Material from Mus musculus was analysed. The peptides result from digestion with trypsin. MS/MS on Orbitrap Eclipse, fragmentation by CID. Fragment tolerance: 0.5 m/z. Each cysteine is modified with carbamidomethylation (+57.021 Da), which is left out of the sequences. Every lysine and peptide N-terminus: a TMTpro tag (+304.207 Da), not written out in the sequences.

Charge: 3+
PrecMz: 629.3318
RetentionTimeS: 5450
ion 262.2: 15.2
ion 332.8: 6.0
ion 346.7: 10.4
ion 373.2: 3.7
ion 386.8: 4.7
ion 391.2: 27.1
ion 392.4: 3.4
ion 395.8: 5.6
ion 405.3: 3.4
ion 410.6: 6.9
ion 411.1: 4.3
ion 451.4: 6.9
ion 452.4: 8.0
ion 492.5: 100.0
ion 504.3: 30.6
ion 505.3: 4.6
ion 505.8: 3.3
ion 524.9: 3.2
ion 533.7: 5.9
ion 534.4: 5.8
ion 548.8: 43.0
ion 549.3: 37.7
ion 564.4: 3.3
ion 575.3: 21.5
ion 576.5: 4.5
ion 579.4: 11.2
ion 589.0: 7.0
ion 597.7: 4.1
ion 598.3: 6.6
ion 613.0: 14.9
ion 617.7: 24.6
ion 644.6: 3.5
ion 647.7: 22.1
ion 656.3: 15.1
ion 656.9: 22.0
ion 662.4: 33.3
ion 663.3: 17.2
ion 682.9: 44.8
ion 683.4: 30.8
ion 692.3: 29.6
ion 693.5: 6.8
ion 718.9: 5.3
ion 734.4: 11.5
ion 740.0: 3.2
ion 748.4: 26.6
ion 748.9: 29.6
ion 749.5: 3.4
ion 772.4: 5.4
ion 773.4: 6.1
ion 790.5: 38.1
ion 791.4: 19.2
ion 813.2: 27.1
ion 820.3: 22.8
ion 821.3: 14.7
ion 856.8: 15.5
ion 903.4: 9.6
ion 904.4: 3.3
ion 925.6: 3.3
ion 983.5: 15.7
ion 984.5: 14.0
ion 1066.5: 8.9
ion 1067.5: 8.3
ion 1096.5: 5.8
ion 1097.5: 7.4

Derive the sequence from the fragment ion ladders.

The precursor sits at m/z 629.3318 with charge 3+, so the neutral mass is 1884.974 Da.

Beginning at water plus a proton (19.018), read the y ions from the C-terminus:
y2 262.2: +243.2 = a gap that fits D + Q, or E + N, or G + W, or R + S (order open)
y3 391.2: +129.0 = E
y4 504.3: +113.1 = L/I
y5 575.3: +71.0 = A
y6 662.4: +87.1 = S
y7 790.5: +128.1 = Q
y8 903.4: +112.9 = L/I
y9 1066.5: +163.1 = Y
Remainder from the last y ion to MH+: 819.5 = residues left unassigned

b series, reading in from the N-terminus, initial value a proton (1.007):
b(n) 579.4: +578.4 = a gap that fits C(+57.02) + N, or H + H, after taking off the terminal +304.21 (order open)
b(n) 692.3: +112.9 = L/I
b(n) 820.3: +128.0 = Q
b(n) 983.5: +163.2 = Y
b(n) 1096.5: +113.0 = L/I

That gives {578.4}LQYLQSALE{243.2}; these steps do not settle the rest. Read L as L or I.

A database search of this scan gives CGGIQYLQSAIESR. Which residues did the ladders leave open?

[+304.2071]-C[+57.0215]GG accounts for the 578.4 gap (calc. 578.281).
SR accounts for the 243.2 gap (calc. 243.133).
Its calculated mass is 1884.969 Da, and the precursor gives 1884.974.

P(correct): 99%
Fragment ions: 262.2 (y2 +SR); 391.2 (y3 +E); 504.3 (y4 +I); 575.3 (y5 +A); 662.4 (y6 +S); 790.5 (y7 +Q); 395.8 (y7²⁺); 903.4 (y8 +L); 452.4 (y8²⁺); 1066.5 (y9 +Y); 533.7 (y9²⁺); 682.9 (y12²⁺ +GIQ); 579.4 (b3 +CGG); 692.3 (b4 +I); 820.3 (b5 +Q); 983.5 (b6 +Y); 492.5 (b6²⁺); 1096.5 (b7 +L); 548.8 (b7²⁺); 613.0 (b8²⁺ +Q); 656.3 (b9²⁺ +S); 748.4 (b11²⁺ +AI); 813.2 (b12²⁺ +E); 856.8 (b13²⁺ +S); 373.2 (y3-H2O); 772.4 (y7-H2O); 773.4 (y7-NH3); 386.8 (y7-H2O²⁺); 505.3 (y4 isotope); 663.3 (y6 isotope); 693.5 (b4 isotope); 791.4 (y7 isotope); 821.3 (b5 isotope); 904.4 (y8 isotope)